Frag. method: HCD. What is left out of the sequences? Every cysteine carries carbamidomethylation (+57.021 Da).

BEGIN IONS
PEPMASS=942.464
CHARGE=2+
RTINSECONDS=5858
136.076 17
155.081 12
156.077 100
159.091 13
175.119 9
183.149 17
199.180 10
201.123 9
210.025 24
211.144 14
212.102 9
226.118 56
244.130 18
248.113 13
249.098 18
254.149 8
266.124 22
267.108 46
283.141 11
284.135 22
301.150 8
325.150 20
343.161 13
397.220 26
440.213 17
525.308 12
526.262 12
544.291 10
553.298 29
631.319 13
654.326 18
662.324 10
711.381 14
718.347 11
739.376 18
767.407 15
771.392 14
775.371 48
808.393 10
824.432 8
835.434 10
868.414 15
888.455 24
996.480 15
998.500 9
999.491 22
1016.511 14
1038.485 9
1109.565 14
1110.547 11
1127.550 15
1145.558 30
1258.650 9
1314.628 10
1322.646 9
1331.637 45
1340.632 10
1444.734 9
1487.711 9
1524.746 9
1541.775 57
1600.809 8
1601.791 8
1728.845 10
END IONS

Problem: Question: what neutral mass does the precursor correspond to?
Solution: 1882.913 Da = 2 × (m/z − 1.00728).

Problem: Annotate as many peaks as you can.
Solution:
156.077  y1
159.091  imm W
183.149  int. PI-CO
211.144  int. PI
244.130  int. DK
266.124  y2-H2O
267.108  y2-NH3
284.135  y2
325.150  b3-H2O
343.161  b3
397.220  y3
440.213  b4
526.262  int. PIWE
544.291  y4
553.298  b5
631.319  y5
654.326  int. PIWEQ
662.324  b12-NH3^2
711.381  a6
718.347  y6
739.376  b6
767.407  int. PIWEQI
771.392  y13^2
775.371  y7
835.434  y14^2
868.414  b7
888.455  y8
996.480  b8
998.500  y9-H2O
999.491  y9-NH3
1016.511  y9
1109.565  b9
1127.550  y10-H2O
1145.558  y10
1314.628  y11-NH3
1322.646  b12-H2O
1331.637  y11
1340.632  b12
1444.734  y12
1487.711  b13
1524.746  y13-NH3
1541.775  y13
1600.809  b14
1728.845  b15

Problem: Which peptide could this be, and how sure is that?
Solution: [Acetyl]-GDKPIWEQIGSSFIQH - confident

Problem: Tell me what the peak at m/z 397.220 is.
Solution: It is y3 at m/z 397.220: the last 3 residues (IQH), charge 1+.

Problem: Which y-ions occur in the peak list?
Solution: y1, y2, y3, y4, y5, y6, y7, y8, y9, y10, y11, y12, y13 and y14.

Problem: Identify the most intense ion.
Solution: The annotation at m/z 156.077 is y1, which stands for the last residue (H), charge 1+.